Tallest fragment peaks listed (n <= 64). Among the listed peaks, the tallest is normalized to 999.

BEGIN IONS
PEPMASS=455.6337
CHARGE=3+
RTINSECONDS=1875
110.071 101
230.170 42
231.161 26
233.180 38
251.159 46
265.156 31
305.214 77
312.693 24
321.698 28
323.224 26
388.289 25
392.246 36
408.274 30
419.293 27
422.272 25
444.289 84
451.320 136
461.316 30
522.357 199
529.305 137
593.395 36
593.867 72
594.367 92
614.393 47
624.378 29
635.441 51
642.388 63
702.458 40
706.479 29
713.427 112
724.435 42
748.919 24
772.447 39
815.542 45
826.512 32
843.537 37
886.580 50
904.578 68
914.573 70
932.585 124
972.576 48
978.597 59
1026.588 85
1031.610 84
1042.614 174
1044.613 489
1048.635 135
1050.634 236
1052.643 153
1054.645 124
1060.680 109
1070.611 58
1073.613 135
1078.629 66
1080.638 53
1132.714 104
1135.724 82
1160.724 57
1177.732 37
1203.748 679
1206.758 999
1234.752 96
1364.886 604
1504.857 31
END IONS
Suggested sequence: (+304.21)-RPTALAK(+304.21) (0.90)
Mass error: -0.3 ppm
Matched intensity: 24%
Bonds covered: 5 of 6
Protein match: 1-phosphatidylinositol 3-phosphate 5-kinase (Pikfyve, A0A8I5YBG1)
Organism: Rattus norvegicus
Measured neutral mass: 1363.879 Da
Annotated peaks:
y1 451.320
y2 522.357
y3 635.441
y4 706.479
y6 904.578
b1 461.316
b1++ 231.161
b5 843.537
b5++ 422.272
b6 914.573
b3-NH3 642.388
b3-NH3++ 321.698
b4-NH3 713.427
b5-NH3 826.512
a5 815.542
a6 886.580
p 1364.886
cleaved tag 305.214

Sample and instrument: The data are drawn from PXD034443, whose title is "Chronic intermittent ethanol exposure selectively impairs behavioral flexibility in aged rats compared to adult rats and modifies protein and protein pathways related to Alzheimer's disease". The sample originates from Rattus norvegicus. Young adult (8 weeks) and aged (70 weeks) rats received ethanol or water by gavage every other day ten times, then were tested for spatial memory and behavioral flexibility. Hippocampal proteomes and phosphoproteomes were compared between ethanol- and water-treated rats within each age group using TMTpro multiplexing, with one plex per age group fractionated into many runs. The sample: material: hippocampus; time: aged (70 weeks old at start); tmt mix: ethanol gavage and water gavage rats; fraction: 14. Peptides were generated by digestion with trypsin. Instrument of acquisition: Q Exactive HF.